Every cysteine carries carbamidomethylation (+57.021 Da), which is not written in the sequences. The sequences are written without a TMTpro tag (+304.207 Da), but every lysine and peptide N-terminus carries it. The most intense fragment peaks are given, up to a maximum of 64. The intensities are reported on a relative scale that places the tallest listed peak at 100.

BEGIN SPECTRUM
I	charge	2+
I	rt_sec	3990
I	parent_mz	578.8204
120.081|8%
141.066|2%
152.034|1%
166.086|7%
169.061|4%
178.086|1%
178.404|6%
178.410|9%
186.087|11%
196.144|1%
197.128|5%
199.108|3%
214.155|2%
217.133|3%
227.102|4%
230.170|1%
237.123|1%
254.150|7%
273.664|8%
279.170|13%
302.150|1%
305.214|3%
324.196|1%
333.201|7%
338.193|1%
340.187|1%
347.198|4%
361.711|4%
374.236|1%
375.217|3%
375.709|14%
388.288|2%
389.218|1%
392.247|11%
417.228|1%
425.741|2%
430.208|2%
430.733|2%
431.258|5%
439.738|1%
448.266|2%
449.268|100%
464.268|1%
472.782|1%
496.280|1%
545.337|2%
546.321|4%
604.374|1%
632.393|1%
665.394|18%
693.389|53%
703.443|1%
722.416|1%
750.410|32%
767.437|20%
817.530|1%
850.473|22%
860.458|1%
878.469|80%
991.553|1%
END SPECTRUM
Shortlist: {"SGPFGQIF": "50%", "SGPFGQLF": "50%"}
Fragment ions for the leading candidate: 449.268 is b2, 878.469 is b6, 693.389 is b4, 750.410 is b5, 850.473 is a6, 665.394 is a4, 279.170 is y2, 186.087 is int. GQ, 392.247 is b1, 120.081 is immonium F, 166.086 is y1, 431.258 is b2-H2O, 546.321 is b3, 305.214 is whole tag, 430.208 is int. PFGQ, 722.416 is a5, 302.150 is int. GPF, 389.218 is y3-H2O, 991.553 is b7, 860.458 is b6-H2O

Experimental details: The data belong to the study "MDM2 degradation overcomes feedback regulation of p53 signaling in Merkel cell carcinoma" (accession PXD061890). The biological material was derived from Homo sapiens. Digestion enzyme: trypsin. Fragmentation by HCD; spectra measured on Orbitrap Fusion Lumos.